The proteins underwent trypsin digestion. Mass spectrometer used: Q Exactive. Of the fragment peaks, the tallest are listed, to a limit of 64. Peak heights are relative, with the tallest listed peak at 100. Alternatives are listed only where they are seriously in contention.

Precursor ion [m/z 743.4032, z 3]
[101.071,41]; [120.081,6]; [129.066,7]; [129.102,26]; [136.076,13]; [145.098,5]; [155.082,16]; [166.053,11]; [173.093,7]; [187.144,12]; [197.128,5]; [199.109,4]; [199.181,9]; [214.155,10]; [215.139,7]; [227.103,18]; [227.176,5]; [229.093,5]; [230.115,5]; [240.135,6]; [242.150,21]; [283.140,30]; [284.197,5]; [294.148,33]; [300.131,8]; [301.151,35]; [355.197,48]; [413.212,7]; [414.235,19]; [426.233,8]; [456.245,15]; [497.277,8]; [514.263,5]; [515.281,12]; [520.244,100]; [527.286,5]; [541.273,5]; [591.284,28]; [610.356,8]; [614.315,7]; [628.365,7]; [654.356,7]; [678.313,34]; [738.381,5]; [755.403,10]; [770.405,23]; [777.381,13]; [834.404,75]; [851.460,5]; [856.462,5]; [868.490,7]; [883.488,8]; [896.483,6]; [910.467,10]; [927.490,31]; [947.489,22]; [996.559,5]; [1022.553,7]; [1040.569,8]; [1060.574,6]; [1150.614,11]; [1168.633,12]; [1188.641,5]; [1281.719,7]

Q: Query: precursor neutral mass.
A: In daltons, 2227.188, from (m/z − 1.00728) × 3.

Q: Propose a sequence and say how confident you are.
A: ATQITLNNALQLIGVSAPEKM[+15.9949]
How sure: 99%

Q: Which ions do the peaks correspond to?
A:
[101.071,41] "imm(Q)"; [120.081,6] "unassigned"; [129.066,7] "unassigned"; [129.102,26] "unassigned"; [136.076,13] "unassigned"; [145.098,5] "a(2)"; [155.082,16] "b(2)-H2O"; [166.053,11] "y(1)"; [173.093,7] "b(2)"; [187.144,12] "internal IT-CO"; [197.128,5] "internal IT-H2O"; [199.109,4] "internal PE-CO"; [199.181,9] "internal LI-CO"; [214.155,10] "internal QI-CO"; [215.139,7] "internal IT"; [227.103,18] "internal PE"; [227.176,5] "internal LI"; [229.093,5] "internal NN"; [230.115,5] "internal TQ"; [240.135,6] "unassigned"; [242.150,21] "internal QI"; [283.140,30] "b(3)-H2O"; [284.197,5] "internal LIG"; [294.148,33] "y(2)"; [300.131,8] "internal NNA"; [301.151,35] "b(3)"; [355.197,48] "internal PEK"; [413.212,7] "internal LNNA"; [414.235,19] "b(4)"; [426.233,8] "internal APEK"; [456.245,15] "y(4)-CH4SO"; [497.277,8] "b(5)-H2O"; [514.263,5] "unassigned"; [515.281,12] "b(5)"; [520.244,100] "y(4)"; [527.286,5] "y(5)-CH4SO"; [541.273,5] "unassigned"; [591.284,28] "y(5)"; [610.356,8] "b(6)-H2O"; [614.315,7] "y(6)-CH4SO"; [628.365,7] "b(6)"; [654.356,7] "unassigned"; [678.313,34] "y(6)"; [738.381,5] "unassigned"; [755.403,10] "unassigned"; [770.405,23] "y(8)-CH4SO"; [777.381,13] "y(7)"; [834.404,75] "y(8)"; [851.460,5] "unassigned"; [856.462,5] "unassigned"; [868.490,7] "unassigned"; [883.488,8] "y(9)-CH4SO"; [896.483,6] "unassigned"; [910.467,10] "b(9)-NH3"; [927.490,31] "b(9)"; [947.489,22] "y(9)"; [996.559,5] "unassigned"; [1022.553,7] "unassigned"; [1040.569,8] "b(10)"; [1060.574,6] "y(10)"; [1150.614,11] "b(11)-H2O"; [1168.633,12] "b(11)"; [1188.641,5] "y(11)"; [1281.719,7] "b(12)"

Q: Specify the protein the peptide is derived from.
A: Arginine--tRNA ligase (argS, P46906), residues 536 to 556.

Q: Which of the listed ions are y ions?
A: y1, y2, y4, y5, y6, y7, y8, y9, y10 and y11.

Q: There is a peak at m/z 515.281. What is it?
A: You are looking at b(5) at m/z 515.281, which corresponds to the first 5 residues (ATQIT), charge 1+.

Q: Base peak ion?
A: The signal at m/z 520.244 corresponds to y(4), namely the last 4 residues (PEKM), charge 1+.